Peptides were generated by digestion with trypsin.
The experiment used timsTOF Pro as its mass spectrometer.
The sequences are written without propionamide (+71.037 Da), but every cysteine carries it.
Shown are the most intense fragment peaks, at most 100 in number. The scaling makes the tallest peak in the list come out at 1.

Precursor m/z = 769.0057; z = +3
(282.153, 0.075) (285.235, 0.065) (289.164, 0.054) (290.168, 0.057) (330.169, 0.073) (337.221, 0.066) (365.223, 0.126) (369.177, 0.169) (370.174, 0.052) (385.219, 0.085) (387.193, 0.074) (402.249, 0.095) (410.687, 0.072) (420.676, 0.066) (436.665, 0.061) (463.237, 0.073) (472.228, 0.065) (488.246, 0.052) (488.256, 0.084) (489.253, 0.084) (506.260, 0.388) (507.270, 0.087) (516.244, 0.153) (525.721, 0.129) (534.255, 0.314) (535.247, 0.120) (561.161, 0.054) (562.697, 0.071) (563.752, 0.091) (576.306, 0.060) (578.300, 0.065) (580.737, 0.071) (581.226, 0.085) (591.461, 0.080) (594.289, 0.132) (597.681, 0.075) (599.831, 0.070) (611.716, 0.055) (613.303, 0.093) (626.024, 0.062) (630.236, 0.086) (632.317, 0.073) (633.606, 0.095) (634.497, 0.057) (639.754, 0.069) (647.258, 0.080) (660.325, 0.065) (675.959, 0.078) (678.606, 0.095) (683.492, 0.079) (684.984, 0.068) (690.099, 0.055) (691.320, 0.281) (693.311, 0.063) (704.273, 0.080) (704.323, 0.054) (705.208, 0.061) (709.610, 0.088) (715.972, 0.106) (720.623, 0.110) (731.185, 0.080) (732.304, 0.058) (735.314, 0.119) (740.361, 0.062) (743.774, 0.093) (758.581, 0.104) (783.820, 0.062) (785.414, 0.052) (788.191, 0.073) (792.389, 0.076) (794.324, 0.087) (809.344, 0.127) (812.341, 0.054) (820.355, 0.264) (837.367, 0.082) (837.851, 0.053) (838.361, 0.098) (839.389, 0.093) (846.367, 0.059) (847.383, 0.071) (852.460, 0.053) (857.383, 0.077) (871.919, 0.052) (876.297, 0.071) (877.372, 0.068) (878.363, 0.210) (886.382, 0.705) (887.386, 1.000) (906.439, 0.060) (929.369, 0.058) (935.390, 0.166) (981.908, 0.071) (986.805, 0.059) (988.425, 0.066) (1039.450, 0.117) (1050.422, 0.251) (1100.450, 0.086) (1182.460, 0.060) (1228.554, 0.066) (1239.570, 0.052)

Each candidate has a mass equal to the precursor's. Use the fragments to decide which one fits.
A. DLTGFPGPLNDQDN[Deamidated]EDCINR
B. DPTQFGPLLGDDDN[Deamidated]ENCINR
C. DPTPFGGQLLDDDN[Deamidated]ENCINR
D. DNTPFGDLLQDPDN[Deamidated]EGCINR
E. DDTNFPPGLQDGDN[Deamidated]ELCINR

The answer is A, DLTGFPGPLNDQDN[Deamidated]EDCINR.

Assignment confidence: 99%
Labelled peaks:
886.382: y15 2+
506.260: a5
534.255: b5
691.320: y5
820.355: y6
1050.422: y8
369.177: b4-H2O
935.390: y7
516.244: b5-H2O
594.289: internal-PGPLND
525.721: y8 2+
809.344: y13 2+
402.249: y3
613.303: b6-H2O
385.219: y3-NH3
581.226: y9-NH3 2+
647.258: y10 2+
704.273: y11 2+
387.193: b4
330.169: b3
410.687: y6 2+
580.737: y9-H2O 2+
877.372: y15-H2O 2+
988.425: y17 2+
289.164: y2
837.851: y14 2+